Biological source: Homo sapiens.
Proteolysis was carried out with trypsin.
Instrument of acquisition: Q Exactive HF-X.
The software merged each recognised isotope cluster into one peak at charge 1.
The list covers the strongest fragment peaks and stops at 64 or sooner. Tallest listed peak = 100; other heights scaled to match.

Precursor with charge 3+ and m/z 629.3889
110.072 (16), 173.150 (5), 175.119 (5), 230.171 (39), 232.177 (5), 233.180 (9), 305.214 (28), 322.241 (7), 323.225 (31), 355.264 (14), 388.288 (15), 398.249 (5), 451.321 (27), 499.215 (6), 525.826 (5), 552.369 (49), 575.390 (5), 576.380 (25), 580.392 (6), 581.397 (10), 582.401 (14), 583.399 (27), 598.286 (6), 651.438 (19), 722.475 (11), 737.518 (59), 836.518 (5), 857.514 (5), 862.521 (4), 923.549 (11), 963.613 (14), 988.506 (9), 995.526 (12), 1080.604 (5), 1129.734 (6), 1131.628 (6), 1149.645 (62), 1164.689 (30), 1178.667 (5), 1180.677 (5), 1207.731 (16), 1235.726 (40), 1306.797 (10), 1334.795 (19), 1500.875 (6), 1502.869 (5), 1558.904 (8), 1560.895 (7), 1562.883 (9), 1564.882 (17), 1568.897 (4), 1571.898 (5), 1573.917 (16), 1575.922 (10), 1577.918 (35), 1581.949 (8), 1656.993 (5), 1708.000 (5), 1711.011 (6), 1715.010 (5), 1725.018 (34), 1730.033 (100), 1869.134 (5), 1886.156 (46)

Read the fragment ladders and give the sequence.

The neutral mass is 1885.145 Da for the 3+ precursor at m/z 629.3889.

y series (read from the C-terminus; start 19.018, water plus a proton):
y1 451.321: +432.303 = K(+304.21)
y2 552.369: +101.048 = T
y3 651.438: +99.069 = V
y4 722.475: +71.037 = A
y5 836.518: +114.043 = N
y6 923.549: +87.031 = S
y8 1149.645: +226.096 = possibly E + P (order not shown)
Delta (MH+ - last y): 736.51 = K(+304.21) with the terminal +304.21

Starting from a proton (1.007), the b series reads from the N-terminus:
b1 737.518: +736.511 = K(+304.21) with the terminal +304.21
b3 963.613: +226.095 = possibly E + P (order not shown)
b5 1164.689: +201.076 = possibly N + S (order not shown)
b6 1235.726: +71.037 = A
b7 1334.795: +99.069 = V
MH+ - H2O - last b ion: 533.35 = possibly K(+304.21) + T (order not shown)

From these steps alone: (+304.21)-K(+304.21)<226.095>SNAVTK(+304.21).

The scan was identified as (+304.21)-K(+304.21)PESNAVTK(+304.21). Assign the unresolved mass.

Gap 226.095 -> PE (226.095)
Peptide mass: 1885.145 Da (calculated).

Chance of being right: 0.99
Peak annotations:
1149.645  y8
737.518  b1
552.369  y2
1886.156  prec
1235.726  b6
1164.689  b5
305.214  intact tag
451.321  y1
651.438  y3
1334.795  b7
1207.731  a6
963.613  b3
722.475  y4
923.549  y6
1306.797  a7
1131.628  y8-H2O
499.215  PESNA internal
598.286  PESNAV internal
525.826  b4²⁺
836.518  y5